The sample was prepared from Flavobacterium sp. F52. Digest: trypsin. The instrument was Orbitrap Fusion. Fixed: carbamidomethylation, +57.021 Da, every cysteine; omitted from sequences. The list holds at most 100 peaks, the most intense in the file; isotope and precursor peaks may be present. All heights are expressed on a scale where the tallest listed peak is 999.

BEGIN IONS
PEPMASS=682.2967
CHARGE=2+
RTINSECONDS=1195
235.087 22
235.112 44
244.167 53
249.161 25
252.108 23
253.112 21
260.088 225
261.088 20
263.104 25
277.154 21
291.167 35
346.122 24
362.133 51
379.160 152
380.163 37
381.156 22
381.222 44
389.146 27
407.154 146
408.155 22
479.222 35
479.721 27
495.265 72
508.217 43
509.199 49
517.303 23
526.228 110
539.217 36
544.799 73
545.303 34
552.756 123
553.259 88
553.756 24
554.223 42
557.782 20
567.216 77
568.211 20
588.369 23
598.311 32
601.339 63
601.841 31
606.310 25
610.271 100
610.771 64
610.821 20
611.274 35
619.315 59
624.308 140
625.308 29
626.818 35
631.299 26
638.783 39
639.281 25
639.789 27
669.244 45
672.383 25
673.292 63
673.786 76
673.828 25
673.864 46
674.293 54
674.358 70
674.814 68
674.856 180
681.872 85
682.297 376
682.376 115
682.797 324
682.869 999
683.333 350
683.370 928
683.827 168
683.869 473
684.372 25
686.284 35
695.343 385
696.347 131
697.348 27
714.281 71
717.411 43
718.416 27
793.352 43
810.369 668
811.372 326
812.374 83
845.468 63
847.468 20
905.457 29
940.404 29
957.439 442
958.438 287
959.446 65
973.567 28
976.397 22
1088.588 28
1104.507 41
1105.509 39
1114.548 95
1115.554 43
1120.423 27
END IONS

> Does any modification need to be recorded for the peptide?
No, there is none to report.

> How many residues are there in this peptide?
Its length is 12 residues.

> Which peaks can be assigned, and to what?
  244.167 y2 +PK
  381.222 y3 +H
  495.265 y4 +N
  624.308 y5 +E
  695.343 y6 +A
  810.369 y7 +D
  957.439 y8 +F
  479.222 y8++
  1104.507 y9 +F
  552.756 y9++
  610.271 y10++ +D
  638.783 y11++ +G
  260.088 b3 +SGD
  407.154 b4 +F
  554.223 b5 +F
  669.244 b6 +D
  1120.423 b10
  793.352 y7-NH3
  940.404 y8-NH3
  389.146 b4-H2O
  379.160 a4
  526.228 a5
  673.292 prec-H2O++
  673.786 prec-NH3++
  682.297 prec++
  252.108 int(NH)
  261.088 b3 iso1
  380.163 a4 iso1
  408.155 b4 iso1
  479.721 y8++ iso1
  553.259 y9++ iso1
  553.756 y9++ iso2
  610.771 y10++ iso1
  611.274 y10++ iso2
  625.308 y5 iso1
  639.281 y11++ iso1
  639.789 y11++ iso2
  674.293 prec-NH3++ iso1
  682.797 prec++ iso1
  696.347 y6 iso1
  697.348 y6 iso2
  811.372 y7 iso1
  812.374 y7 iso2
  958.438 y8 iso1
  959.446 y8 iso2
  1105.509 y9 iso1

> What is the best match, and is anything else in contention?
SGDFFDAENHPK [confident]
Probably mixed in: YLDKQEIALGSK, 2+, precursor 682.87. Ions: b2 277.154, y3 291.167, y6 588.369, y7 717.411, y8 845.468, y9 973.567, y10 1088.588